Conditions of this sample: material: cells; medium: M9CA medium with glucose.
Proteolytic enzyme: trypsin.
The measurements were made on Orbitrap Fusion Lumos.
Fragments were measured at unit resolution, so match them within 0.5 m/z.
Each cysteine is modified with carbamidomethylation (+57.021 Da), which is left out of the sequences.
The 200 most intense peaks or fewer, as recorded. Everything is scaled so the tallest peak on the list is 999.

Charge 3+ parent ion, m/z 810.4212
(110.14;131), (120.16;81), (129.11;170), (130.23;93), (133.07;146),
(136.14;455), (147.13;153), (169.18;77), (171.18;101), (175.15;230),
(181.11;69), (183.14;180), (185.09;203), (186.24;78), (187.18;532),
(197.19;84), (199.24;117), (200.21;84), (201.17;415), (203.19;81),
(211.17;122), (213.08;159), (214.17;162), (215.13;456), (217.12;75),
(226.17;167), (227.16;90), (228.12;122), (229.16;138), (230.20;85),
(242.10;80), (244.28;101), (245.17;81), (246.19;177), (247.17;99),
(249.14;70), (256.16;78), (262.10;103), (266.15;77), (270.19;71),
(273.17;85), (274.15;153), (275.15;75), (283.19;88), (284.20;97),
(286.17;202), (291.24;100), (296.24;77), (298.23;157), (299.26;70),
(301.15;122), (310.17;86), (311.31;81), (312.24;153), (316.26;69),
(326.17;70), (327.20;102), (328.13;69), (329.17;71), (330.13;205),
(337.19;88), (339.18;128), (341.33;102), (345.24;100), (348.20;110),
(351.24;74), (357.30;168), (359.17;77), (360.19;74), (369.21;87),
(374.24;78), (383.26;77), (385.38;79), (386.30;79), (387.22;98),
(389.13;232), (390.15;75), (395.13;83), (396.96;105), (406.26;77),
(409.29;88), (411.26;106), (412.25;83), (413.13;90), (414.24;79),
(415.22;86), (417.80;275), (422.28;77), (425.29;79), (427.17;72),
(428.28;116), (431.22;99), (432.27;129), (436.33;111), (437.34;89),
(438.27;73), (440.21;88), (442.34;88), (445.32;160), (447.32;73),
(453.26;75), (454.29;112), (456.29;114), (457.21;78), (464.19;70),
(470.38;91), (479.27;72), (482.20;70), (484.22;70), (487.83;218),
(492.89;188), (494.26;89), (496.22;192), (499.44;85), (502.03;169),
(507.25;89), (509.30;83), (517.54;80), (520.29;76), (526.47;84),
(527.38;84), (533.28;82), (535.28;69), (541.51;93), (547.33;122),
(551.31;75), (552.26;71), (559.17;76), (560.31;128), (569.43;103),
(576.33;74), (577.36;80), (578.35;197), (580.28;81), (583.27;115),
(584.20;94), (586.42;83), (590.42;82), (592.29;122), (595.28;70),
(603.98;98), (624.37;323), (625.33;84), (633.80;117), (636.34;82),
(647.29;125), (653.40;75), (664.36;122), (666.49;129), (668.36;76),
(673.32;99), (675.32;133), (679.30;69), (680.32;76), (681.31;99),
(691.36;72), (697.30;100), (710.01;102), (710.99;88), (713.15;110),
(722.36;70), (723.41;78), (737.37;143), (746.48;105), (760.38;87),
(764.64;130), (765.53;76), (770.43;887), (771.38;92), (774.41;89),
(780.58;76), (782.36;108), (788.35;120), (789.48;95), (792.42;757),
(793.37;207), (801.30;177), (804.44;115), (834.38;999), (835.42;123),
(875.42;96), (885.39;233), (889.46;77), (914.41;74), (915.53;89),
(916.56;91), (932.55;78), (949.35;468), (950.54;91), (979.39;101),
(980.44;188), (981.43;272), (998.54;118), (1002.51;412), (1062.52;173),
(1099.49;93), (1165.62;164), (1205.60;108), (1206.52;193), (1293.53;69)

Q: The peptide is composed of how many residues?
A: Residue count: 22.

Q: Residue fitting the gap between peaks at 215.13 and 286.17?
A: Between the peaks lies a gap of 71.04, matching alanine (A), for which the residue mass is 71.04.

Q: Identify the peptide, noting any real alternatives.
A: TLAAVAHQPLYTTLDPLQSM[+15.9949]SR, probability 99%

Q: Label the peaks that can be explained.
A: 110.14 (imm(H)) | 136.14 (imm(Y)) | 175.15 (y1) | 187.18 (a2) | 215.13 (b2) | 262.10 (y2) | 286.17 (b3) | 329.17 (a4) | 339.18 (b4-H2O) | 357.30 (b4) | 456.29 (b5) | 496.22 (y4) | 509.30 (b6-H2O) | 527.38 (b6) | 583.27 (b11++) | 624.37 (y5) | 625.33 (y5 M+1) | 633.80 (b12++) | 664.36 (b7) | 737.37 (y6) | 774.41 (b8-H2O) | 792.42 (b8) | 793.37 (b8 M+1) | 834.38 (y7) | 835.42 (y7 M+1) | 889.46 (b9) | 949.35 (y8) | 950.54 (y8 M+1) | 1002.51 (b10) | 1062.52 (y9) | 1165.62 (b11)